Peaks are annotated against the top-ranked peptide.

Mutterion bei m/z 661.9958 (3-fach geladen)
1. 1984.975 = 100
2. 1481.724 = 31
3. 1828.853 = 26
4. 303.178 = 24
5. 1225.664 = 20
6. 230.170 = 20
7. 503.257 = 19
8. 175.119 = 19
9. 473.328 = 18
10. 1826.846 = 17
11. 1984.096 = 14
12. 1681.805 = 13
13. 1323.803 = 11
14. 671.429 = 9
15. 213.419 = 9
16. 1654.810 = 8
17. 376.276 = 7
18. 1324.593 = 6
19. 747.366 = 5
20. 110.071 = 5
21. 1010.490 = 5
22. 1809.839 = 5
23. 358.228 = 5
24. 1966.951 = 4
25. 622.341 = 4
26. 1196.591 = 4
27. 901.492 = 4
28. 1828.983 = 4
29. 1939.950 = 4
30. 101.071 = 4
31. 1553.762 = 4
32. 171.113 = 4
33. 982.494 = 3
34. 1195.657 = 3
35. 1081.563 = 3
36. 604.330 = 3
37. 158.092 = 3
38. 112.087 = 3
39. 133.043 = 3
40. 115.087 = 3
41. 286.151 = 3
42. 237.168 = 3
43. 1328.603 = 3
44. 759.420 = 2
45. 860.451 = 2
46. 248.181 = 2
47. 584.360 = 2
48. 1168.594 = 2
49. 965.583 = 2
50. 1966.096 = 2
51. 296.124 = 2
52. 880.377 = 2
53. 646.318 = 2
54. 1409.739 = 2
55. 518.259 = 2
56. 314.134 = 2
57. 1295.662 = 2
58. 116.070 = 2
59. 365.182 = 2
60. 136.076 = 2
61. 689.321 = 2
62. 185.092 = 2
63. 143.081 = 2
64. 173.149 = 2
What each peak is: -
Proposed peptide: no reliable match
Measured neutral mass: 1982.966 Da

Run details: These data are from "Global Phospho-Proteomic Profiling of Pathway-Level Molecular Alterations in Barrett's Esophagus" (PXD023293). Species of origin: Homo sapiens. Experimental condition: material: esophageal biopsy; multiplexed: Barrett's esophagus, paired adjacent normal and non-Barrett's control biopsies. The protein sample was treated with trypsin for digestion. Spectra were acquired on Q Exactive HF-X. Processing: isotope clusters collapsed and converted to charge 1; other peaks left as measured.